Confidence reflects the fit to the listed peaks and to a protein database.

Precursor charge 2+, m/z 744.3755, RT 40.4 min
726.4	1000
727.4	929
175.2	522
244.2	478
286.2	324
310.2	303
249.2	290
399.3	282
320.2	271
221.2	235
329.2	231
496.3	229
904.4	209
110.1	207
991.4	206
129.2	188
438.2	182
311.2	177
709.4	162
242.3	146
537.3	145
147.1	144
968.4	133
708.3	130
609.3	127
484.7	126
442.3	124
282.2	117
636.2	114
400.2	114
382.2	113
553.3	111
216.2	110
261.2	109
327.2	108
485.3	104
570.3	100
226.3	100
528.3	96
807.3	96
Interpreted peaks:
147.1  y1 +K
244.2  y2 +P
496.3  y4 +HD
553.3  y5 +G
310.2  b3 +N[Deamidated]GH
438.2  b4 +Q
537.3  b5 +V
636.2  b6 +V
129.2  y1-H2O
226.3  y2-H2O
282.2  a3
110.1  Imm-H
Rank 1: N[Deamidated]GHQVVLWGHDPK
Match probability: 95%
Error: +3.2 ppm; Backbone bonds with an ion: 8 of 12; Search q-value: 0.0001; Residues the ladder does not order: N1-H3, L7-W8, H10-D11

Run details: The specimen is from Salmonella phage SPN3US. Recorded for this sample: material: cells; medium: M9CA medium with glucose. Proteins were subjected to digestion with trypsin. The mass spectrometer was Orbitrap Fusion Lumos. Expect fragment mass errors of up to 0.5 m/z.